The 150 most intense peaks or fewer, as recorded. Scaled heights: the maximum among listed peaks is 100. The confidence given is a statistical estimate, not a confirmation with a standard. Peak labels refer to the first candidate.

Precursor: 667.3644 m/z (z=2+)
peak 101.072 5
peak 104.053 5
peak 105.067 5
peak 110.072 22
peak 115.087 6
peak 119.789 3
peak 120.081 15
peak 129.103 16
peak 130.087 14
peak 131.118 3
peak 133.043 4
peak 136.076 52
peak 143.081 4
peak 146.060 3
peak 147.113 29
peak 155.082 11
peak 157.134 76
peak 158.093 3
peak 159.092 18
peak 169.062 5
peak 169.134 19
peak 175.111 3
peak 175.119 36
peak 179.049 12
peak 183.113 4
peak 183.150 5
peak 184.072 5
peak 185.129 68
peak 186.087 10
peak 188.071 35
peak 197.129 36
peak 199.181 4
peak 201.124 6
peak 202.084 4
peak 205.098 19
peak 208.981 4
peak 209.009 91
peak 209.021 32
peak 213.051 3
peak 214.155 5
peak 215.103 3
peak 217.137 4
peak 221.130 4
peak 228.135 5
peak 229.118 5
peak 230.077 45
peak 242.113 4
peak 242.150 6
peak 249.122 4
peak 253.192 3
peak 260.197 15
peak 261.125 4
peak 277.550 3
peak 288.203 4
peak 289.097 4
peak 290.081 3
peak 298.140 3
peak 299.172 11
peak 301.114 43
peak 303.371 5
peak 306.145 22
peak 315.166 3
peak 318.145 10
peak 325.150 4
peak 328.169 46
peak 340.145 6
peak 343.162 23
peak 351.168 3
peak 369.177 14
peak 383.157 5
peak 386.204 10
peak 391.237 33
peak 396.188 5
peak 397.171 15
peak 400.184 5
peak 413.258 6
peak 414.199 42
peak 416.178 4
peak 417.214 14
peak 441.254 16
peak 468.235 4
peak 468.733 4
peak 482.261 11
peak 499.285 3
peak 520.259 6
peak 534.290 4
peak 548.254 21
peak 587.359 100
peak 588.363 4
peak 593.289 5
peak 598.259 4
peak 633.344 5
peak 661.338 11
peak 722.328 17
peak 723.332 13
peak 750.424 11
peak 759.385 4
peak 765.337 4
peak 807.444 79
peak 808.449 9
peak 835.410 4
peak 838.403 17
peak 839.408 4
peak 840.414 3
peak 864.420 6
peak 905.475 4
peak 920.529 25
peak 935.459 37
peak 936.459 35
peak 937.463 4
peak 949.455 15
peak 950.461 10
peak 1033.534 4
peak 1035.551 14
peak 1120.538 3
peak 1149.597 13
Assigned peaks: 147.11: y1; 260.20: y2; 391.24: y3; 587.36: y5; 750.42: y6; 807.44: y7; 920.53: y8; 1035.55: y9; 1149.60: y10; 185.13: b2; 299.17: b3; 414.20: b4; 129.10: y1-H2O; 130.09: y1-NH3; 396.19: b4-H2O; 397.17: b4-NH3; 157.13: a2; 386.20: a4; 301.11: AND internal; 318.15: GYP internal; 328.17: PVM internal; 343.16: NDI internal; 400.18: NDIG internal; 417.21: GYPV internal; 441.25: PVMI internal; 104.05: imm(M); 136.08: imm(Y); 588.36: y5 13C; 808.45: y7 13C
Top hit: IANDIGYPVMIK
Certainty: confident
PTMs: none
Molecular formula: C61H100N14O17S
Theoretical neutral mass: 1332.7112 Da
Precursor mass error: +2.3 ppm
Share of listed intensity explained: 48%
Bonds covered: 9 of 11
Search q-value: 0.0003
Observed mass: 1332.714 Da
Order not fixed by the main ion series: I1-A2, P8-V9

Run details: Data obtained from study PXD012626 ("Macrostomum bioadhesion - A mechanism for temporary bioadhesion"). The sample analysed here came from Macrostomum lignano. Conditions of this sample: strain: DV1; material: tail tissue; extract: deglycosylated. Cleaved with trypsin. Mass spectrometer: Q Exactive. Fragmentation method: HCD.